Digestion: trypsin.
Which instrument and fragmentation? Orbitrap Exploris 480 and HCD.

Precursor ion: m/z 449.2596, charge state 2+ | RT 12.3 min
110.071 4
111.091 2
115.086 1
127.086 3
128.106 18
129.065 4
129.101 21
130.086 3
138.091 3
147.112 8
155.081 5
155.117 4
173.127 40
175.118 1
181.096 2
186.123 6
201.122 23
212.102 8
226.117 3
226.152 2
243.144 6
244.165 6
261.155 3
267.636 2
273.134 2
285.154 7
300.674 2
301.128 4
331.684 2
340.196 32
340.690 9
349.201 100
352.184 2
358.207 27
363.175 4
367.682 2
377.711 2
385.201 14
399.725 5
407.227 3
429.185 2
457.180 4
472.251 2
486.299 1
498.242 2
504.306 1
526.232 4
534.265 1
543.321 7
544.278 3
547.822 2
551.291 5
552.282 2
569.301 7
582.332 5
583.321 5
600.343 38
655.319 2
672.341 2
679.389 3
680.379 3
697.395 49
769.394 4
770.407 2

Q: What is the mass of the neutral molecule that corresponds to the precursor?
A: 896.505 Da. Working: subtract the proton mass 1.00728 from the m/z, then multiply by 2.

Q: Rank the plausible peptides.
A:
* VTPGGKPNK (99%)

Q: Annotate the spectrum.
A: 127.086 is internal-PG-CO; 129.101 is y1-H2O+; 130.086 is y1-NH3+; 147.112 is y1+; 155.081 is internal-PG; 173.127 is a2+; 186.123 is internal-GK; 201.122 is b2+; 212.102 is internal-PN; 226.152 is internal-KP; 243.144 is y2-H2O+; 261.155 is y2+; 300.674 is y6++; 340.196 is y3-H2O+; 340.690 is y7-NH3++; 349.201 is y7++; 358.207 is y3+; 399.725 is y8++; 486.299 is y4+; 543.321 is y5+; 551.291 is internal-PGGKPN; 583.321 is y6-NH3+; 600.343 is y6+; 697.395 is y7+

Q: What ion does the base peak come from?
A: Peak at m/z 349.201, assigned y7++: the last 7 residues (PGGKPNK), charge 2+.

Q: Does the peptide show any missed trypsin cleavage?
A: Count: 0.